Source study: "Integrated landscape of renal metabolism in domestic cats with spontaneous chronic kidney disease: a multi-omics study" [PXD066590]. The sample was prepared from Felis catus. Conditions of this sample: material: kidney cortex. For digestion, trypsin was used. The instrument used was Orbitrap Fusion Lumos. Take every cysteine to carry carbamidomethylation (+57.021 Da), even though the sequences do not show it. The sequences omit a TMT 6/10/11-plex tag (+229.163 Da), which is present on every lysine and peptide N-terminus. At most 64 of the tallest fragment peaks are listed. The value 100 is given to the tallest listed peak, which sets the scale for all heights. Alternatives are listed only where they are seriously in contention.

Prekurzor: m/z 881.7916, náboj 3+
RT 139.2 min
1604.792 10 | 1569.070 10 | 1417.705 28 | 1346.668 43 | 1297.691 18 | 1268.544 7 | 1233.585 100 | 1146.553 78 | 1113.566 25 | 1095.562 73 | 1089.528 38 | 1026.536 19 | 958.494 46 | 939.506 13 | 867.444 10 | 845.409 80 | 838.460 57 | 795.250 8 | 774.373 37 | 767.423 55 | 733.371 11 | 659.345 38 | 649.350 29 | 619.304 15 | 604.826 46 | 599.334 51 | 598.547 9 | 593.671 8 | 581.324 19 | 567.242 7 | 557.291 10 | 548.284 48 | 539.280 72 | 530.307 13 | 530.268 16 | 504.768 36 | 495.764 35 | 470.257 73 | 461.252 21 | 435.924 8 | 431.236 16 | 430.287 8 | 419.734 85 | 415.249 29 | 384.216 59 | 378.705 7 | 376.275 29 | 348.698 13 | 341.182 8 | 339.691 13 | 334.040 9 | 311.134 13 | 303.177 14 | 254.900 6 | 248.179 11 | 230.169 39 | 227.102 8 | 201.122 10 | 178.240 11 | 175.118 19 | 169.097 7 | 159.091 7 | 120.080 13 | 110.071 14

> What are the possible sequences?
NAPSPAATSSLAISGMIADEVQQR
Match confidence: firm, 99%
Not ruled out: -

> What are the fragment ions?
{"169.097": "internal AP", "175.118": "y1", "201.122": "internal SL", "230.169": "tag ion", "303.177": "y2", "341.182": "internal PAAT", "415.249": "b2", "431.236": "y3", "530.307": "y4", "581.324": "b4-H2O", "599.334": "b4", "659.345": "y5", "767.423": "b6", "774.373": "y6", "838.460": "b7", "845.409": "y7", "939.506": "b8", "958.494": "y8", "1026.536": "b9", "1089.528": "y9", "1095.562": "b10-H2O", "1113.566": "b10", "1146.553": "y10", "1233.585": "y11", "1297.691": "b12", "1346.668": "y12", "1417.705": "y13"}

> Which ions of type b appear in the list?
b2, b4, b6, b7, b8, b9, b10 and b12.